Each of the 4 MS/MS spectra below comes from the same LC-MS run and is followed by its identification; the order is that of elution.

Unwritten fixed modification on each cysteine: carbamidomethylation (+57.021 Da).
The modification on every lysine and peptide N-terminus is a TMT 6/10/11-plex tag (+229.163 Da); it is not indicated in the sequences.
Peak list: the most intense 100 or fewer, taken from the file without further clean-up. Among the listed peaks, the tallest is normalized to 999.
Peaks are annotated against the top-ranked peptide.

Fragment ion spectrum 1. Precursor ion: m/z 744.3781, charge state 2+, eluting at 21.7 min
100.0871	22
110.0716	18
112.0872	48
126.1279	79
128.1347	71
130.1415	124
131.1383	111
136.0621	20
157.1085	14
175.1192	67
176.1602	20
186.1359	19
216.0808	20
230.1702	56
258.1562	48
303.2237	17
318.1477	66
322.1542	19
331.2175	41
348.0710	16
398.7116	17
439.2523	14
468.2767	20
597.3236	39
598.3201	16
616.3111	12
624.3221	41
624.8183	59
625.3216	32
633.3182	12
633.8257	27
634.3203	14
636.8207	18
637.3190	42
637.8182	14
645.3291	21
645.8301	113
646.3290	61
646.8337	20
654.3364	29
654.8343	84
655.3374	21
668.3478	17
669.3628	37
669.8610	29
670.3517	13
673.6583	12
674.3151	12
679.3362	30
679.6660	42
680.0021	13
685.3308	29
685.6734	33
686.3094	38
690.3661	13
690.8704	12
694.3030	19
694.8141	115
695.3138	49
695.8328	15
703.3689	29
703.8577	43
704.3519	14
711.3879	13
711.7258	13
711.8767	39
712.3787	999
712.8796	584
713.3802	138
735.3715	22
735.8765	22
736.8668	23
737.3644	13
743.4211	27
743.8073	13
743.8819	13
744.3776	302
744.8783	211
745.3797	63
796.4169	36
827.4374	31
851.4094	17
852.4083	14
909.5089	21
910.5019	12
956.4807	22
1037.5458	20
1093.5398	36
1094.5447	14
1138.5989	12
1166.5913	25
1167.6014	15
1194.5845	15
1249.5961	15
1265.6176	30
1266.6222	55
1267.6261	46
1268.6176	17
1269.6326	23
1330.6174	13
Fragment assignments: y1 = 175.12, y2 = 322.15, b1 = 331.22, b2 = 468.28, b3 = 597.32, b5 = 796.42, b5 2+ = 398.71, b8 = 1166.59, y1-H2O = 157.11, y2-CH4SO = 258.16, y7-CH4SO = 827.44, y8-CH4SO = 956.48, y9-CH4SO = 1093.54, a1 = 303.22, a8 = 1138.60, p-CH4SO 2+ = 712.38, p-H2O 2+ = 735.37, p 2+ = 744.38, immonium H = 110.07, immonium R-NH3 = 112.09, whole tag = 230.17, reporter = 126.13, reporter = 128.13, reporter = 130.14, reporter = 131.14, p-CH4SO 2+ isotope = 712.88, p-CH4SO 2+ 2nd isotope = 713.38, p-H2O 2+ isotope = 735.88, p 2+ isotope = 744.88, p 2+ 2nd isotope = 745.38, y9-CH4SO isotope = 1094.54, b8 isotope = 1167.60
Proposed sequence: THEAQIQEM[+15.9949]R
ID confidence: very likely
Could also be: none in contention
Mass error: +1.0 ppm
Source protein: Myosin-9 (Myh9, Q8VDD5)
Protein's organism: Mus musculus

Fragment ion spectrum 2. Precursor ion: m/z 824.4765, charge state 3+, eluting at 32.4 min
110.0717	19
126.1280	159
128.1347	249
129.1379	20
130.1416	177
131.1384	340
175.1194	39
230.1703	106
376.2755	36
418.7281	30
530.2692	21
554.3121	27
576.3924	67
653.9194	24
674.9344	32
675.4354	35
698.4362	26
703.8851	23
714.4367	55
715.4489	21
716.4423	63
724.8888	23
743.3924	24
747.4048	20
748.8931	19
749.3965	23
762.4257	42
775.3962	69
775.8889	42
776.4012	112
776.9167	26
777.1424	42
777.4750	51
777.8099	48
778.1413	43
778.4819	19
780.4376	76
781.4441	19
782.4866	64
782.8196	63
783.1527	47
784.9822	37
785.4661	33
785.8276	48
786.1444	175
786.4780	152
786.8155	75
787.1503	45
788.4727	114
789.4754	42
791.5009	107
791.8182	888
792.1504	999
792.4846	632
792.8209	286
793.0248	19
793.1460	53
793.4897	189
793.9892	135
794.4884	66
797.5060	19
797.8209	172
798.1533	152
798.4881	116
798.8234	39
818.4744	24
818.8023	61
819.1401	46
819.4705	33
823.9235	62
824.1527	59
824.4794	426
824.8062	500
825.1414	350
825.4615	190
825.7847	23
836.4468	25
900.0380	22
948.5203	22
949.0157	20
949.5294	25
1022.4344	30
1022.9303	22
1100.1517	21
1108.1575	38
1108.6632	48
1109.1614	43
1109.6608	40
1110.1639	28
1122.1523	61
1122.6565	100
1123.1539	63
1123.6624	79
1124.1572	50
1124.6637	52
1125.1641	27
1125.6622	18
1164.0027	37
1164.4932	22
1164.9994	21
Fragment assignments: y1 = 376.28, y3 = 576.39, y5 = 788.47, b8 2+ = 674.93, b13 2+ = 948.52, p-H3PO4 3+ = 791.82, p-H2O 3+ = 818.47, p-NH3 3+ = 818.80, p 3+ = 824.48, whole tag = 230.17, reporter = 126.13, reporter = 128.13, reporter = 129.14, reporter = 130.14, reporter = 131.14, b8 2+ isotope = 675.44, y5 isotope = 789.48, p-H3PO4 3+ isotope = 792.15, p-H3PO4 3+ 2nd isotope = 792.48, p-H3PO4 3+ 3rd isotope = 792.82, p-NH3 3+ isotope = 819.14, p-NH3 3+ 2nd isotope = 819.47, b13 2+ isotope = 949.02
Proposed sequence: KGPTRPPRPGT[+79.9663]PDLSK
ID confidence: very likely
Could also be: none in contention
Mass error: +1.9 ppm
Source protein: WD repeat-containing protein 7 (Wdr7, Q920I9)
Protein's organism: Mus musculus

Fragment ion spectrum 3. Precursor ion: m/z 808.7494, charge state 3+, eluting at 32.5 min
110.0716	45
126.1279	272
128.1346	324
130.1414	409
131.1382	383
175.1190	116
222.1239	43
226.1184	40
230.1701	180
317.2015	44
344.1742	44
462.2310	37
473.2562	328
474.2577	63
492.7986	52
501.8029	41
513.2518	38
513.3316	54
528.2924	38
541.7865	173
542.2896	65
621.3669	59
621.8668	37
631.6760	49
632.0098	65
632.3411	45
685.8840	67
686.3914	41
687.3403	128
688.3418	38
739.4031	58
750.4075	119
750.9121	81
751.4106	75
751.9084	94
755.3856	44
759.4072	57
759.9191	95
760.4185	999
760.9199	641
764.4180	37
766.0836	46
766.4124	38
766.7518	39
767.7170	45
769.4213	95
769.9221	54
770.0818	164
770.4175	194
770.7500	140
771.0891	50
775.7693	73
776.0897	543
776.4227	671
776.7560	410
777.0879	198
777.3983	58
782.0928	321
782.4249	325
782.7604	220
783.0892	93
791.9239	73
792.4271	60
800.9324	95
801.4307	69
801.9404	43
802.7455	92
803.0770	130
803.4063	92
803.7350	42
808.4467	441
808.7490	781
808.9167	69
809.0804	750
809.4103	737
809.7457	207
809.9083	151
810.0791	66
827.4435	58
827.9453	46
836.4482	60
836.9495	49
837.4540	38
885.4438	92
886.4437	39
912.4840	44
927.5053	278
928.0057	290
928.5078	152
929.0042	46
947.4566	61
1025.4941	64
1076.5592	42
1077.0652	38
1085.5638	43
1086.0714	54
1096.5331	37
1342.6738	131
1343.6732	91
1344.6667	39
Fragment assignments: y1 = 175.12, y9 = 947.46, y13 = 1342.67, y16 2+ = 927.51, b1 = 317.20, b6 2+ = 541.79, b10 2+ = 739.40, y7-H2O = 755.39, b3-H3PO4 = 473.26, b6-H3PO4 2+ = 492.80, b18-H3PO4 2+ = 1076.56, p-H3PO4 3+ = 776.09, p-H2O 3+ = 802.75, p 3+ = 808.75, immonium H = 110.07, whole tag = 230.17, reporter = 126.13, reporter = 128.13, reporter = 130.14, reporter = 131.14, b3-H3PO4 isotope = 474.26, b6 2+ isotope = 542.29, p-H3PO4 3+ isotope = 776.42, p-H3PO4 3+ 2nd isotope = 776.76, p-H3PO4 3+ 3rd isotope = 777.09, p-H2O 3+ isotope = 803.08, p-H2O 3+ 2nd isotope = 803.41, p-H2O 3+ 3rd isotope = 803.74, p 3+ isotope = 809.08, p 3+ 2nd isotope = 809.41, p 3+ 3rd isotope = 809.75, y16 2+ isotope = 928.01, y16 2+ 2nd isotope = 928.51, y16 2+ 3rd isotope = 929.00, b18-H3PO4 2+ isotope = 1077.07, y13 isotope = 1343.67, y13 2nd isotope = 1344.67
Proposed sequence: SSS[+79.9663]PGKPQAVSSLSSSHSR
ID confidence: near certain
Could also be: none in contention
Mass error: +2.1 ppm
Source protein: AF4/FMR2 family member 4 (Aff4, Q9ESC8)
Protein's organism: Mus musculus

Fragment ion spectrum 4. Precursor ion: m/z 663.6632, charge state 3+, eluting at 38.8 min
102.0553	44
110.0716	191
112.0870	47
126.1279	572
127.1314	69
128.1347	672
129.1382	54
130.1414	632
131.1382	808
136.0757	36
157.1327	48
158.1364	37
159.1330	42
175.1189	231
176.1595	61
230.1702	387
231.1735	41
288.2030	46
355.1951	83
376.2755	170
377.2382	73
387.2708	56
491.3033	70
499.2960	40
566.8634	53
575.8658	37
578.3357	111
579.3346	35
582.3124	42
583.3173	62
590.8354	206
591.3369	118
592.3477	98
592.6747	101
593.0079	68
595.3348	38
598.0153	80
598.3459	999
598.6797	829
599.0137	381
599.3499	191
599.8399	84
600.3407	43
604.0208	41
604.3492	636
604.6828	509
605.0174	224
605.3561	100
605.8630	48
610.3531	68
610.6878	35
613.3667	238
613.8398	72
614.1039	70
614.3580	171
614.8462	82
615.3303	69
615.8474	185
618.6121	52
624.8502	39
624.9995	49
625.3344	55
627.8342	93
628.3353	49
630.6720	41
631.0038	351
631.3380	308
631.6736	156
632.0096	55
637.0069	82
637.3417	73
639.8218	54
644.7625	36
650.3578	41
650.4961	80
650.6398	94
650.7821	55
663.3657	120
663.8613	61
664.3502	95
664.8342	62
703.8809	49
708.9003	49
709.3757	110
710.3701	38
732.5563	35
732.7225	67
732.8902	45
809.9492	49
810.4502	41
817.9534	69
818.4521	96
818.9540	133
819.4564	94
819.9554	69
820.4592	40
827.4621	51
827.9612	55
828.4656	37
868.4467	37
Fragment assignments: y1 = 175.12, y2 = 288.20, y3 = 387.27, y5 = 613.37, b1 = 377.24, b3-H3PO4 = 583.32, b7-H3PO4 2+ = 639.82, p-H3PO4 3+ = 631.00, immonium E = 102.06, immonium H = 110.07, immonium R-NH3 = 112.09, whole tag = 230.17, reporter = 126.13, reporter = 127.13, reporter = 128.13, reporter = 129.14, reporter = 130.14, reporter = 131.14, whole tag isotope = 231.17, p-H3PO4 3+ isotope = 631.34, p-H3PO4 3+ 2nd isotope = 631.67, p-H3PO4 3+ 3rd isotope = 632.01
Proposed sequence: FHS[+79.9663]GNKS[+79.9663]PEVLR
ID confidence: near certain
Could also be: none in contention
Mass error: -0.5 ppm
Source protein: Chloride channel CLIC-like protein 1 (Clcc1, Q99LI2)
Protein's organism: Mus musculus

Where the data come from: Sample organism: Mus musculus. The study maps protein phosphorylation in mouse liver at day 5 after partial hepatectomy, the termination phase of liver regeneration. It compares this with control liver. Samples were TMT-labelled and pooled, fractionated by high-pH reverse-phase chromatography, and phosphopeptides were enriched before LC-MS/MS. Sample details: material: liver; extract: phosphopeptides (IMAC enrichment). Digestion enzyme: trypsin. Tandem mass spectra were obtained on Q Exactive Plus by means of HCD fragmentation.